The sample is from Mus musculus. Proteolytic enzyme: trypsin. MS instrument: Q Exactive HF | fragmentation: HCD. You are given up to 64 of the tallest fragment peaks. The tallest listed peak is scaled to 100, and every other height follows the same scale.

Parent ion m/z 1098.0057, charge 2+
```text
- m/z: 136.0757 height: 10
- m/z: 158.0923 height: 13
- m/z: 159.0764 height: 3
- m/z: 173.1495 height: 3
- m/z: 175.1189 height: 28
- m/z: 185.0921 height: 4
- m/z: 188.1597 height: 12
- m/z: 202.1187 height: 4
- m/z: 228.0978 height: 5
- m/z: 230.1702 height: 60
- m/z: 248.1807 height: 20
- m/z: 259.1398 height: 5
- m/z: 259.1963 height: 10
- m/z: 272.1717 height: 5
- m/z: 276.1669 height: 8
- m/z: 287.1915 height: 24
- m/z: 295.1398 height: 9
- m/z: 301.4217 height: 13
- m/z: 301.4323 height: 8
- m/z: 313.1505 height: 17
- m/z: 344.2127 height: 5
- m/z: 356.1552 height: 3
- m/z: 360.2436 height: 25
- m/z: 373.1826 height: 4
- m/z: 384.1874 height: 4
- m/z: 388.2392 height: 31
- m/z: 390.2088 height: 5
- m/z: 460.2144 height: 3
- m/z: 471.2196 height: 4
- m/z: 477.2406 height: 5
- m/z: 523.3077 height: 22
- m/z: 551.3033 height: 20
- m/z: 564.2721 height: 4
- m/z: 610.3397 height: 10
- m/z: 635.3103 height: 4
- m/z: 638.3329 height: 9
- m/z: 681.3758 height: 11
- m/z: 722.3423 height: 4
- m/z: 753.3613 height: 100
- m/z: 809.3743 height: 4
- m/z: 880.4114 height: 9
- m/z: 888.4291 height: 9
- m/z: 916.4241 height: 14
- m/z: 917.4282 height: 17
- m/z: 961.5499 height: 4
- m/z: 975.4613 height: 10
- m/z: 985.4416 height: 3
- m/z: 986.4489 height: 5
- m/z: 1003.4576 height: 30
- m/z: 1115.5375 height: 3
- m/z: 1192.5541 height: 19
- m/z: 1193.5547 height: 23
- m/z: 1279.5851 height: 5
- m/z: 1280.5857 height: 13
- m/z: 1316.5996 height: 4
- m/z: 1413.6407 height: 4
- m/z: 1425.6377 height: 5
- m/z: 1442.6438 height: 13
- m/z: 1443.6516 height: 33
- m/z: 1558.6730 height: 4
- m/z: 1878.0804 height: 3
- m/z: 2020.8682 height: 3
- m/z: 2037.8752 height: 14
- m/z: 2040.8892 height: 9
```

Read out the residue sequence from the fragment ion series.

Neutral precursor mass: 2193.997 Da, from m/z 1098.0057 at charge 2+.

For the y series, read from the C-terminus and start from water plus a proton (19.018):
y1 175.1189: +156.1011 = R
y2 276.1669: +101.0480 = T
y3 390.2088: +114.0419 = N
y4 477.2406: +87.0318 = S
y5 564.2721: +87.0315 = S
y6 635.3103: +71.0382 = A
y7 722.3423: +87.0320 = S
y8 809.3743: +87.0320 = S
y9 880.4114: +71.0371 = A
y(n) 1192.5541: +312.1427 = an unassigned stretch
y(n) 1279.5851: +87.0310 = S
y(n) 1442.6438: +163.0587 = Y
The gap from the last y ion to the whole peptide (MH+) is 752.36, which corresponds to an unassigned stretch

Reading the b ions from the N-terminus, with a proton (1.007) as the start:
b1 287.1915: +286.1842 = G with the terminal +229.16
b2 388.2392: +101.0477 = T
b3 551.3033: +163.0641 = Y
b4 638.3329: +87.0296 = S
b5 753.3613: +115.0284 = D
b6 916.4241: +163.0628 = Y
b7 1003.4576: +87.0335 = S

The steps fix (+229.16)-GTYSDYS<312.1427>ASSASSNTR, where a mass stands for residues that they leave open.

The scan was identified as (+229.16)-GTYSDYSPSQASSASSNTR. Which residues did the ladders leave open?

312.1427 Da is PSQ, whose residues add up to 312.143.
Calculated mass 2193.998 Da; observed 2193.997 Da.

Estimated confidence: near certain, 99%
Peak assignments: {"136.0757": "immonium Y", "158.0923": "y1-NH3", "159.0764": "int. AS", "175.1189": "y1", "185.0921": "int. SP", "230.1702": "intact tag", "259.1398": "y2-NH3", "259.1963": "a1", "276.1669": "y2", "287.1915": "b1", "295.1398": "int. PSQ-H2O", "313.1505": "int. PSQ", "360.2436": "a2", "373.1826": "y3-NH3", "384.1874": "int. PSQA", "388.2392": "b2", "390.2088": "y3", "460.2144": "y4-NH3", "471.2196": "int. PSQAS", "477.2406": "y4", "523.3077": "a3", "551.3033": "b3", "564.2721": "y5", "610.3397": "a4", "635.3103": "y6", "638.3329": "b4", "722.3423": "y7", "753.3613": "b5", "809.3743": "y8", "880.4114": "y9", "888.4291": "a6", "916.4241": "b6", "975.4613": "a7", "985.4416": "b7-H2O", "1003.4576": "b7", "1192.5541": "y12", "1193.5547": "y12 isotope", "1279.5851": "y13", "1442.6438": "y14"}